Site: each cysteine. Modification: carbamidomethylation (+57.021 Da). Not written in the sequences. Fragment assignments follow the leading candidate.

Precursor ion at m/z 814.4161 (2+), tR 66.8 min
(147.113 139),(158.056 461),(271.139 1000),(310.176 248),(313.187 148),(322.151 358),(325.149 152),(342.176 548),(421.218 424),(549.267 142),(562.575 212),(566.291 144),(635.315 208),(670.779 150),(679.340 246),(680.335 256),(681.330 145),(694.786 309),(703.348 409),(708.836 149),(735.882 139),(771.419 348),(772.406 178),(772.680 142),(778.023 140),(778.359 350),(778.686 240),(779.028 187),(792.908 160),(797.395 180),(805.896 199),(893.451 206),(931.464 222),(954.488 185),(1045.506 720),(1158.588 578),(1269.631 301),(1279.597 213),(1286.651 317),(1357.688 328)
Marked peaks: 147.113: y1 +K | 310.176: y2 +Y | 566.291: y4 +QQ | 703.348: y5 +H | 931.464: y7 +DI | 1045.506: y8 +N | 1158.588: y9 +L | 1286.651: y10 +Q | 1357.688: y11 +A | 679.340: y11²⁺ | 735.882: y12²⁺ +L | 158.056: b1 +[+43.0058]-N | 271.139: b2 +L | 342.176: b3 +A | 549.267: y4-NH3 | 1269.631: y10-NH3 | 635.315: y10-NH3²⁺ | 325.149: b3-NH3 | 680.335: b6-NH3 | 805.896: parent-NH3²⁺ | 313.187: int. LAQ
Candidate: [+43.0058]-NLAQLNDIHQQYK (prob. 99%)
Elemental formula: C70H110N22O23; Error: +3.8 ppm; Backbone bonds with an ion: 10 of 12; Source protein: Coiled-coil domain-containing protein 134 (CCDC134, Q9H6E4); Order not shown by the fragments: D7-I8

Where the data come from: Taxonomy: Homo sapiens. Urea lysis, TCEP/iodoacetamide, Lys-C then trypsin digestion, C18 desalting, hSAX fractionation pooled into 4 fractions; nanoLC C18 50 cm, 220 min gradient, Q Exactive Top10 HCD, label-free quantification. Recorded for this sample: strain: NB4; material: cells; medium: RPMI-1640; method: label-free nanoLC-MS/MS, Q Exactive, Top10 HCD. The proteins underwent trypsin digestion. How were the ions fragmented? By HCD.